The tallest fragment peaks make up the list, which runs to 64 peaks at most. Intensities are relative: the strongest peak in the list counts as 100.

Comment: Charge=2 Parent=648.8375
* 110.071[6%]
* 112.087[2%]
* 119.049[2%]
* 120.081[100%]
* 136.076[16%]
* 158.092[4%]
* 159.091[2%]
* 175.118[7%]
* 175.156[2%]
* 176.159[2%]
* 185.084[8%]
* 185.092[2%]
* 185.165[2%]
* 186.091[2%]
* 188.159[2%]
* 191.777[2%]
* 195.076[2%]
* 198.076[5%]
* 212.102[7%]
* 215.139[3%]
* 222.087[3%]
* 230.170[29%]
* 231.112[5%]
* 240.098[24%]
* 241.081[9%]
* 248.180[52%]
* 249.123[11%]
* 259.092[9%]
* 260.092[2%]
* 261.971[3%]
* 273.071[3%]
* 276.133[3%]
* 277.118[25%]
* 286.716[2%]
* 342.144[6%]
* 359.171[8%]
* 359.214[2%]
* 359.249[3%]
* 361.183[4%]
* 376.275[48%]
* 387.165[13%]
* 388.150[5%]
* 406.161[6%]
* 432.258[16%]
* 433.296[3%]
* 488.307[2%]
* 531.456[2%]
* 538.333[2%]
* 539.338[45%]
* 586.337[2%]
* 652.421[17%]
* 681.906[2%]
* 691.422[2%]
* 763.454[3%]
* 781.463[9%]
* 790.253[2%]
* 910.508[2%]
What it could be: unassigned
Observed mass: 1295.660 Da

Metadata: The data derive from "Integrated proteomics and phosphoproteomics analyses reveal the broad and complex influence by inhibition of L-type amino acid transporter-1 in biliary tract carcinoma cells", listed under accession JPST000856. Sampled organism(s): Homo sapiens. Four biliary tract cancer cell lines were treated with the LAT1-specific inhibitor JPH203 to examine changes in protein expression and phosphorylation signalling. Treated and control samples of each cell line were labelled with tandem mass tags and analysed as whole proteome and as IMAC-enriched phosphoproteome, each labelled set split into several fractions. Conditions of this sample: strain: KKU-100; material: biliary tract cancer cells; extract: whole proteome. Enzyme: trypsin. The instrument used was Q Exactive.